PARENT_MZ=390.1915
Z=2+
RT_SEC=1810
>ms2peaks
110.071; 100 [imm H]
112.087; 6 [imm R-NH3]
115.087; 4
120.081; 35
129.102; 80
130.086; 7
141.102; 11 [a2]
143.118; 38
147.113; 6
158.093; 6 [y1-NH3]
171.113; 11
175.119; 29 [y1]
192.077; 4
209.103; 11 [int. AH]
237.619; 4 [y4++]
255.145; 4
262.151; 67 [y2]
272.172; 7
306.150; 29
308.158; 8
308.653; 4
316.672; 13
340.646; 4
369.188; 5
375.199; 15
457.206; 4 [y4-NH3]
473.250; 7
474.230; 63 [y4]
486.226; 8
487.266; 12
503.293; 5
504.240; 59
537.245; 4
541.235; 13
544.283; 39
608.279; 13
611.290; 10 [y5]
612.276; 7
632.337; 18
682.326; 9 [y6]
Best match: PAHPDSR [confident]
PTMs: none; Molecular formula: C32H50N12O11; Monoisotopic mass: 778.3722 Da; Bond coverage: 5 of 6; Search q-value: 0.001; Source protein: Probable cytosolic iron-sulfur protein assembly protein CIAO1 (Ciao1, Q99KN2); Protein positions: 12-18; Cleavage: one end was not made by the enzyme; Order not shown by the fragments: P4-D5

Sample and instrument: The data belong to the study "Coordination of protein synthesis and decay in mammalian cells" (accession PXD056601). Sample from Mus musculus. The peptides result from digestion with trypsin. Acquisition: HCD on Orbitrap Exploris 480.